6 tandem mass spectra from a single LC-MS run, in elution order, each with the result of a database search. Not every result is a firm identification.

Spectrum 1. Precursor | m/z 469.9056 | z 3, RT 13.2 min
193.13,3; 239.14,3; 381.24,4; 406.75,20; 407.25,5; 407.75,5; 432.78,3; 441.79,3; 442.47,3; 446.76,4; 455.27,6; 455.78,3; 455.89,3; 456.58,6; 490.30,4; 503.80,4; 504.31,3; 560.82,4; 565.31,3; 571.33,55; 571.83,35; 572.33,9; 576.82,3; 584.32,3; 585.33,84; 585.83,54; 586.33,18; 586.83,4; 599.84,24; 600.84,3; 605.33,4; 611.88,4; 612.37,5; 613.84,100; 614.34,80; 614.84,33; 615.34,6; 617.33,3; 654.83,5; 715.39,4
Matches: {"VSSRREPPPYGY": "very strong"}
Formula: C63H94N18O19; Share of listed intensity explained: 36%; Protein: SNW domain-containing protein 1 (SNW1, Q13573); Organism: Homo sapiens; Order not shown by the fragments: S2-E6
Peak identities: 239.14 = y2, 654.83 = y11++, 715.39 = b6, 406.75 = b7++, 455.27 = b8++, 503.80 = b9++, 585.33 = b10++, 613.84 = b11++

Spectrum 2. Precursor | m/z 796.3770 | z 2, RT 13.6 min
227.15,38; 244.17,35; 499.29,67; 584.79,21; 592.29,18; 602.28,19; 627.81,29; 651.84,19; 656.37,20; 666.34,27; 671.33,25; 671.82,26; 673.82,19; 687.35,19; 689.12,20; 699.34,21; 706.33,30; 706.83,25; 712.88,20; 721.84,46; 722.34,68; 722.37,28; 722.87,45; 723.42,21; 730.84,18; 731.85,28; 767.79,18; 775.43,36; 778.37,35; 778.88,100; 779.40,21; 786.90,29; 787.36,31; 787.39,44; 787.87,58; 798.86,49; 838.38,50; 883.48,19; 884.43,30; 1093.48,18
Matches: {"SRPGTPSAEGGSTSSTL": "moderate"}
Peak identities: 838.38 = y9, 1093.48 = y12, 244.17 = b2, 499.29 = b5, 883.48 = b9, 730.84 = b16++, 227.15 = b2-NH3, 666.34 = b7-NH3, 787.87 = prec-H2O++

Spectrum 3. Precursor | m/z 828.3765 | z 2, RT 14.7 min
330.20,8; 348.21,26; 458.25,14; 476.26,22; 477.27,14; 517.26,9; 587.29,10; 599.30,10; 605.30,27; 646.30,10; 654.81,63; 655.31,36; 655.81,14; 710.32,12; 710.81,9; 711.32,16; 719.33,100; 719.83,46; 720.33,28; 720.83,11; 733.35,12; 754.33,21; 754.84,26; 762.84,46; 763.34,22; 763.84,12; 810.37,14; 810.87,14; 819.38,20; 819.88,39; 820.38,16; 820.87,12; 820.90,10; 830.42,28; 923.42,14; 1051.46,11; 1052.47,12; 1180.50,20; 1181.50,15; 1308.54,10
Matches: {"ALEENHQTQEQESL": "strong"}
Formula: C67H106N20O29; Share of listed intensity explained: 49%; Protein: Microtubule-associated protein 1A (MAP1A, P78559); Organism: Homo sapiens; Order not shown by the fragments: A1-T8
Peak identities: 348.21 = y3, 476.26 = y4, 605.30 = y5, 733.35 = y6, 923.42 = b8, 1051.46 = b9, 1180.50 = b10, 1308.54 = b11, 654.81 = b11++, 719.33 = b12++, 762.84 = b13++, 330.20 = y3-H2O, 458.25 = y4-H2O, 587.29 = y5-H2O, 819.38 = prec-H2O++, 1181.50 = b10 13C

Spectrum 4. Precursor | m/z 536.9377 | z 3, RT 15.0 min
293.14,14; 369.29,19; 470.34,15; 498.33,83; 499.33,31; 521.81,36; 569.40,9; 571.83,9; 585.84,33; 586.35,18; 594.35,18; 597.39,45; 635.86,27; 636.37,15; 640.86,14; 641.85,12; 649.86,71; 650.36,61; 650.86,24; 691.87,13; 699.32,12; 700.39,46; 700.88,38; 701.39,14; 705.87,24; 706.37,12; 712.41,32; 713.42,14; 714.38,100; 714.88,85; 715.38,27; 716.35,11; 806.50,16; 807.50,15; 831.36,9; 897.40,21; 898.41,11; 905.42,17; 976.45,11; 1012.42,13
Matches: {"RLVEVDSSRQQEY": "very strong"}
Formula: C67H109N21O25; Share of listed intensity explained: 52%; Protein: Lamin-B2 (LMNB2, Q03252); Organism: Homo sapiens; Order not shown by the fragments: R1-V3, S7-R9
Peak identities: 897.40 = y7, 1012.42 = y8, 369.29 = b3, 498.33 = b4, 597.39 = b5, 712.41 = b6, 521.81 = b9++, 585.84 = b10++, 649.86 = b11++, 714.38 = b12++, 293.14 = y2-H2O, 706.37 = y5-NH3, 640.86 = b11-H2O++, 470.34 = a4, 569.40 = a5, 499.33 = b4 13C, 713.42 = b6 13C, 898.41 = y7 13C

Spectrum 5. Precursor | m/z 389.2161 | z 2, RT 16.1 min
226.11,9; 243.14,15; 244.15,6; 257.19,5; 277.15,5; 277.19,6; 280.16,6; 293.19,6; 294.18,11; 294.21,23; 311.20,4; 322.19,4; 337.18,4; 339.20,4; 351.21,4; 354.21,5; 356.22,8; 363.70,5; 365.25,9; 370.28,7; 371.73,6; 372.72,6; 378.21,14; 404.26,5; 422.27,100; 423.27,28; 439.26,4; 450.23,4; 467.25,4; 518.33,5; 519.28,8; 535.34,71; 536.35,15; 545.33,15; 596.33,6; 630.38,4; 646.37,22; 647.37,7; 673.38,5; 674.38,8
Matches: {"NQIGAKF": "very strong"}
Formula: C35H56N10O10; Share of listed intensity explained: 68%; Order not shown by the fragments: N1-Q2, K6-F7
Peak identities: 294.21 = y2, 365.25 = y3, 422.27 = y4, 535.34 = y5, 243.14 = b2, 356.22 = b3, 277.19 = y2-NH3, 404.26 = y4-H2O, 518.33 = y5-NH3, 646.37 = y6-NH3, 226.11 = b2-NH3, 339.20 = b3-NH3, 467.25 = b5-NH3, 423.27 = y4 13C, 536.35 = y5 13C, 647.37 = y6-NH3 13C

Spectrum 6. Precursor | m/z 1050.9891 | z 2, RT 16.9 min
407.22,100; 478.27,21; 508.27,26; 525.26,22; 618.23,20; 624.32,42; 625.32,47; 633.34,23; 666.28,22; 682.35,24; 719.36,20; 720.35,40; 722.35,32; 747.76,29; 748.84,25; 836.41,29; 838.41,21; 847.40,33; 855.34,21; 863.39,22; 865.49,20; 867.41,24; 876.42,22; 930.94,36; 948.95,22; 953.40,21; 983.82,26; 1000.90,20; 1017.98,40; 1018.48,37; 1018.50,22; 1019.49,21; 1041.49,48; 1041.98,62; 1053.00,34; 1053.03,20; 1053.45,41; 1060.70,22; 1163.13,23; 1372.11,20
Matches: {"GQGGAGPVGGQGPRGM[Oxidation]GPGTPAGY at M+2": "very weak", "GQGGAGPVGGQ[Deamidated]GPRGM[Oxidation]GPGTPAGY at M+1": "very weak", "GQ[Deamidated]GGAGPVGGQGPRGM[Oxidation]GPGTPAGY at M+1": "very weak"}
Deamidation and a 13C precursor both add about 1 Da.
Peak identities under the best match: 407.22 = y4, 719.36 = y8, 836.41 = y18++, 525.26 = b7, 624.32 = b8, 930.94 = b22++, 720.35 = b10-H2O, 838.41 = a11, 508.27 = y5 or b7-NH3, 1041.98 = prec-NH3++

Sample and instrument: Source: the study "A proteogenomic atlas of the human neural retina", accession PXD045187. Sample origin: Homo sapiens. Retina homogenised, reduced/alkylated, in-solution digestion with trypsin, chymotrypsin or LysC+AspN; Evosep One C18 (30 samples/day), timsTOF Pro 2, positive mode dda-PASEF. The sample: material: neural retina; clinical group: healthy (no visual impairment). Cleaved with chymotrypsin. Instrument: timsTOF Pro 2. Fragment tolerance: 0.5 m/z.